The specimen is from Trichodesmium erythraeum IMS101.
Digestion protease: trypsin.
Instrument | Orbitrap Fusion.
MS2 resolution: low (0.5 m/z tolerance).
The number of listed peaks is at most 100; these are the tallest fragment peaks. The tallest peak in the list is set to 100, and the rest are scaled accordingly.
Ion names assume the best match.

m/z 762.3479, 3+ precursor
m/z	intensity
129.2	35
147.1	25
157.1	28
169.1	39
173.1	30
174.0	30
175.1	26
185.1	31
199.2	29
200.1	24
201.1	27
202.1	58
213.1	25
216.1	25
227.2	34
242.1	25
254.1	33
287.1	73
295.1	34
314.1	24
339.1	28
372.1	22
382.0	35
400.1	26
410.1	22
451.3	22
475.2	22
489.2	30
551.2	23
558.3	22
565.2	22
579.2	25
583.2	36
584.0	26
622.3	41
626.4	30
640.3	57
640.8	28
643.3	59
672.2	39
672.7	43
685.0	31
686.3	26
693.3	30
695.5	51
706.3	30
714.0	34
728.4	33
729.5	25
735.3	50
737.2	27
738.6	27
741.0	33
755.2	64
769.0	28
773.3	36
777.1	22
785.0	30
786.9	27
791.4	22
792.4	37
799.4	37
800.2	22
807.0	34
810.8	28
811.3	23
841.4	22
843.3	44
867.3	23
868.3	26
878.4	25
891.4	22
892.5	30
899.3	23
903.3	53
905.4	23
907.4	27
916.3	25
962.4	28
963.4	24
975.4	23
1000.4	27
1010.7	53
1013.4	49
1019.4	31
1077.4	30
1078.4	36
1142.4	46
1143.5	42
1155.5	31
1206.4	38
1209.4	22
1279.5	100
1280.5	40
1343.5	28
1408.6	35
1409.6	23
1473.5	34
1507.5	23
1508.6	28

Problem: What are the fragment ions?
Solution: {"y5": 686.3, "y6": 799.4, "y7": 962.4, "y8": 1077.4, "y9": 1206.4, "y10": 1343.5, "y10^2+": 672.7, "y11^2+": 737.2, "y13^2+": 843.3, "y14^2+": 899.3, "y17^3+": 695.5, "b2": 202.1, "y1-H2O": 157.1, "b14-H2O^2+": 791.4, "b4-NH3 or y6^2+": 400.1}

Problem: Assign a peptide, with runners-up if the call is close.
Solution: NSSQAILVEHEDYLC[Carbamidomethyl]M[Oxidation]GFR (almost certain)